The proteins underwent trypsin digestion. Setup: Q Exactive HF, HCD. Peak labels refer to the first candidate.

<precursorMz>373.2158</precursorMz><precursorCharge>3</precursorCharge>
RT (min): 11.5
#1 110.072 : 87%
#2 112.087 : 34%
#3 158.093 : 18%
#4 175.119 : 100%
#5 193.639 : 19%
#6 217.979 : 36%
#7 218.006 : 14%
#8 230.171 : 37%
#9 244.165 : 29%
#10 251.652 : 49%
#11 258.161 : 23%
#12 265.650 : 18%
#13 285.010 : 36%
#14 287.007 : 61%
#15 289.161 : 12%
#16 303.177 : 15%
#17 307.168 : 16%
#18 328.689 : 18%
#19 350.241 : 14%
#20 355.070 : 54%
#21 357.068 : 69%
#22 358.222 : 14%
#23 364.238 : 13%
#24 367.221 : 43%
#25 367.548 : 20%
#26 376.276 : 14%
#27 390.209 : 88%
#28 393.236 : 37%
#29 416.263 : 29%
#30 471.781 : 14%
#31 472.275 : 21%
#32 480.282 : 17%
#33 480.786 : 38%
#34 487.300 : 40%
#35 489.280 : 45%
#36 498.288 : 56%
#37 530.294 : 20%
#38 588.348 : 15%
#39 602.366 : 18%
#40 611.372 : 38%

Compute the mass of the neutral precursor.
The expression (m/z − 1.00728) × 3 evaluates to 1116.626 Da.

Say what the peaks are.
| m/z | ion |
|---|---|
| 110.072 | imm. H |
| 112.087 | imm. R-NH3 |
| 158.093 | y1-NH3 |
| 175.119 | y1 |
| 230.171 | intact tag |
| 265.650 | b2^2 |
| 303.177 | y2 |
| 307.168 | b3-H2O^2 |
| 393.236 | b1 |
| 416.263 | y3 |
| 487.300 | y4 |
| 530.294 | b2 |
| 588.348 | y5 |

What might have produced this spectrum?
(+229.16)-YHTAIQR
Probability: 0.99
Lower-ranked matches: -

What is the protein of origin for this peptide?
Ladinin 1 (Lad1, G3V779), residues 449 to 455.

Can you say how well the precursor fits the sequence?
Compared with the calculated m/z (373.2154), the error amounts to +1.2 ppm.